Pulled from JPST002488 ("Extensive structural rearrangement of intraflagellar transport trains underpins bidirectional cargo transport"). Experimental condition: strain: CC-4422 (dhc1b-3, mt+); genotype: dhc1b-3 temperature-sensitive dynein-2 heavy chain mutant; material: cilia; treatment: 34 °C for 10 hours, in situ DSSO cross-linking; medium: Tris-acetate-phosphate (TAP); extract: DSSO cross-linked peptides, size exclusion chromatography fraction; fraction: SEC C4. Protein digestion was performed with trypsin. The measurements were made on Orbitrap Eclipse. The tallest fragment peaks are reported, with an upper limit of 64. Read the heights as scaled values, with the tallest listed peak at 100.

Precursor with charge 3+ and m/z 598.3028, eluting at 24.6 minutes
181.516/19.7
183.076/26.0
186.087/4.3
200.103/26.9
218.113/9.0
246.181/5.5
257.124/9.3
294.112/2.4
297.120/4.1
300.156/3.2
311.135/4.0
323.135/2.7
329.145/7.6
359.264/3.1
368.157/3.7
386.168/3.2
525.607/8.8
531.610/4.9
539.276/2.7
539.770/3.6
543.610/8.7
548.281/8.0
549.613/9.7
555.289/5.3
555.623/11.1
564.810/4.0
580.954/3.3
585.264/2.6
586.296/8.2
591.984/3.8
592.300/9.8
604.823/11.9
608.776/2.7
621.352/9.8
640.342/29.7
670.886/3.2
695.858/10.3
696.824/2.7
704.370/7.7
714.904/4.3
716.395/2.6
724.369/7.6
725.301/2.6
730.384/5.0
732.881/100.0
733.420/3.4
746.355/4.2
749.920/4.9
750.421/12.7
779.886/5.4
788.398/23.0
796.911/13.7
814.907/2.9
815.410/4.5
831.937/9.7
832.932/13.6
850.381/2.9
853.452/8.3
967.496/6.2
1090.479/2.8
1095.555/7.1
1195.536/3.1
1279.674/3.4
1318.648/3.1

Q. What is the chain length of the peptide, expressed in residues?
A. It has 16 residues.

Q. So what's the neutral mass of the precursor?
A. (m/z − 1.00728) × 3 = 1791.887 Da.

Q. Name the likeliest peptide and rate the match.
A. (ac)-SAQGQALQNHNNELVK - high

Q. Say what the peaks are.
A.
mz,ion
183.076,b(2)-H2O
186.087,internal QG
200.103,internal AQ
246.181,y(2)
257.124,internal AQG
311.135,b(3)-H2O
329.145,b(3)
359.264,y(3)
368.157,b(4)-H2O
386.168,b(4)
531.610,y(14)+++
539.276,y(9)-H2O++
539.770,y(9)-NH3++
548.281,y(9)++
555.289,y(15)+++
585.264,b(6)
592.300,precursor-H2O+++
604.823,y(10)++
640.342,y(11)++
695.858,y(12)-NH3++
704.370,y(12)++
716.395,y(6)
724.369,y(13)-NH3++
732.881,y(13)++
788.398,y(14)-NH3++
796.911,y(14)++
853.452,y(7)
967.496,y(8)
1095.555,y(9)
1279.674,y(11)